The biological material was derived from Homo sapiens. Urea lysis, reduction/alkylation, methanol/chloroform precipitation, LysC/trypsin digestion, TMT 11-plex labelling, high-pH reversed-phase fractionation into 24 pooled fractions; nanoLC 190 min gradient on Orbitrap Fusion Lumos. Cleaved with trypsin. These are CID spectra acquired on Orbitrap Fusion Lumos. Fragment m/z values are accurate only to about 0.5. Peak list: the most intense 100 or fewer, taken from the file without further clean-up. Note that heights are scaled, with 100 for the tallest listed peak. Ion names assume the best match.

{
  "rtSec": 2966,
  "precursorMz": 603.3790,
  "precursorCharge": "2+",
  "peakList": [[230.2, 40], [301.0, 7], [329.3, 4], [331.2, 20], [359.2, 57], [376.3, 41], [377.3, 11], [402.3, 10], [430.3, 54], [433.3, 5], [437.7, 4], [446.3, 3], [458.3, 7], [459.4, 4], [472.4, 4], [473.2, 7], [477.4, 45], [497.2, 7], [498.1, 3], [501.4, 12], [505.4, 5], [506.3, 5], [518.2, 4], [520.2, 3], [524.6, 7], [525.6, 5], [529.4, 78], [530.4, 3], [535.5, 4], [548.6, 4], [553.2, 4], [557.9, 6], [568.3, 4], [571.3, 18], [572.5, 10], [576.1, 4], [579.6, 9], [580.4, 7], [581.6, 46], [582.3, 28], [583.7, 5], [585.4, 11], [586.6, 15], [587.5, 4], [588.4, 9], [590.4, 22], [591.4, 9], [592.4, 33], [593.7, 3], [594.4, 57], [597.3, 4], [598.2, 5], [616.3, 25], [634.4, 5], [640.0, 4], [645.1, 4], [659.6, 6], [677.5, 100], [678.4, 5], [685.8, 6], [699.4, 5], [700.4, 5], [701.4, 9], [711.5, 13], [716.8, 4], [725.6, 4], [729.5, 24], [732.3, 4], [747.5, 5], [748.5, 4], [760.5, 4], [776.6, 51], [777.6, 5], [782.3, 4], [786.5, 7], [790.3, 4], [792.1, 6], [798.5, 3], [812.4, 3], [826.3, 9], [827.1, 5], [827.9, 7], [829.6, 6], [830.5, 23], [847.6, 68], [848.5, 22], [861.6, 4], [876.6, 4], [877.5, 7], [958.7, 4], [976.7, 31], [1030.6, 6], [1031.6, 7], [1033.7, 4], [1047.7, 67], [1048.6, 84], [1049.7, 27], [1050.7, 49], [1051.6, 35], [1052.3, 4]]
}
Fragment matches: 376.3 = y1+, 477.4 = y2+, 590.4 = y3+, 677.5 = y4+, 776.6 = y5+, 847.6 = y6+, 359.2 = b1+, 430.3 = b2+, 529.4 = b3+, 616.3 = b4+, 729.5 = b5+, 830.5 = b6+, 829.6 = y6-H2O+, 711.5 = b5-H2O+, 331.2 = a1+, 402.3 = a2+, 501.4 = a3+, 588.4 = a4+, 594.4 = prec-H2O++, 377.3 = y1+ 13C, 530.4 = b3+ 13C, 591.4 = y3+ 13C, 678.4 = y4+ 13C, 777.6 = y5+ 13C, 848.5 = y6+ 13C
Peptide candidates:
1) (tmt)-EAVSLTK(tmt) | 0.99
PTMs: a TMT 6/10/11-plex tag on the N-terminus and a TMT 6/10/11-plex tag on K7; Formula: C48[13C]8H98N10[15N]2O16; Precursor mass error: +0.1 ppm; Matched intensity: 49%; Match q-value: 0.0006; Protein: Bridge-like lipid transfer protein family member 3A (BLTP3A, Q6BDS2); Position in protein: 1042-1048; Order taken from the database: none